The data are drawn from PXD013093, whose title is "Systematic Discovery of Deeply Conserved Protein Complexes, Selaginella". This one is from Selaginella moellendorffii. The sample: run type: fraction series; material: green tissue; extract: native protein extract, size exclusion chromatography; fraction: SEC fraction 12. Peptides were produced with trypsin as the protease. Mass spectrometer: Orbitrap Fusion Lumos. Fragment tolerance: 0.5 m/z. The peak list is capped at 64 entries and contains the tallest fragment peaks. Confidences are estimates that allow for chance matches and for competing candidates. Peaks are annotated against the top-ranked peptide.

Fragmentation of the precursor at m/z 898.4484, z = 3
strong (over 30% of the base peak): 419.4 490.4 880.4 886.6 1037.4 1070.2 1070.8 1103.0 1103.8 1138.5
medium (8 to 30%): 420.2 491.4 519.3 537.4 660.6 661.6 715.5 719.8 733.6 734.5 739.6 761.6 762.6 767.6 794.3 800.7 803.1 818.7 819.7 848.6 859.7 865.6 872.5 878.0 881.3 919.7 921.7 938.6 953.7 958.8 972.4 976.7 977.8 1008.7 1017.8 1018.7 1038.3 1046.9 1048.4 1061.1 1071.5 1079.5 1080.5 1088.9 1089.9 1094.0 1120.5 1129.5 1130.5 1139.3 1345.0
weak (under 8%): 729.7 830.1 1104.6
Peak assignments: [(1103.0, "b21^2+"), (1138.5, "b22^2+"), (490.4, "y4"), (419.4, "y3"), (1037.4, "b20-18^2+"), (1070.2, "y21-18^2+"), (1017.8, "b19^2+"), (519.3, "b4-18"), (803.1, "b14^2+"), (848.6, "b7"), (1079.5, "y21^2+"), (660.6, "y6"), (733.6, "b6"), (715.5, "b6-18"), (976.7, "y10"), (761.6, "y7"), (818.7, "y8"), (794.3, "b14-18^2+"), (491.4, "y4 M+1"), (919.7, "y9"), (859.7, "b15^2+"), (537.4, "b4"), (420.2, "y3 M+1"), (819.7, "y8 M+1"), (977.8, "y10 M+1"), (762.6, "y7 M+1"), (1008.7, "b19-18^2+"), (938.6, "b17^2+"), (734.5, "b6 M+1"), (729.7, "b13^2+")]
Plausible peptides: {"EMLM[Dioxidation]PVDPNATIIM[Oxidation]LGTGTGIAPFR": 0.55, "EM[Dioxidation]LMPVDPNATIIM[Oxidation]LGTGTGIAPFR": 0.35}
The site of the modification is ambiguous.